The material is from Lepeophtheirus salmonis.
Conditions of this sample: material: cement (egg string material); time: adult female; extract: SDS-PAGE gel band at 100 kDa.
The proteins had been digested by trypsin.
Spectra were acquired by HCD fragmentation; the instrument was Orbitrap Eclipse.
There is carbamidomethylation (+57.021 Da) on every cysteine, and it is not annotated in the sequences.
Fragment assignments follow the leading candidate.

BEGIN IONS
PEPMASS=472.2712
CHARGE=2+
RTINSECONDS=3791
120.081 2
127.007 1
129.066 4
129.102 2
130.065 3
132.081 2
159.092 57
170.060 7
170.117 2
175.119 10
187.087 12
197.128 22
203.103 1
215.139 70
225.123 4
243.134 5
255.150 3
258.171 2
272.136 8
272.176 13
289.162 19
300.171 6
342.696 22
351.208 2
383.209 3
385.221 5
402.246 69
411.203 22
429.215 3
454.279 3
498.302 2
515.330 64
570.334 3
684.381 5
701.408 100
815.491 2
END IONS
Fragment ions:
- y1, 175.119
- y2, 289.162
- y3, 402.246
- y4, 515.330
- y4^2, 258.171
- y5, 701.408
- y5^2, 351.208
- b2, 243.134
- b3, 429.215
- y2-NH3, 272.136
- y3-NH3, 385.221
- y4-NH3, 498.302
- y5-NH3, 684.381
- y5-NH3^2, 342.696
- b2-H2O, 225.123
- b3-H2O, 411.203
- a2, 215.139
- int. IW-CO, 272.176
- int. IW, 300.171
- Imm-W, 159.092
Top hit: EIWLLNR (very strong, 99%)
Elemental formula: C44H70N12O11
Calculated monoisotopic mass: 942.5287 Da
Precursor error: -0.9 ppm
Share of listed intensity explained: 87%
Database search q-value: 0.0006
Species: Lepeophtheirus salmonis
Precursor neutral mass: 942.528 Da
Stretches of unproven order: E1-I2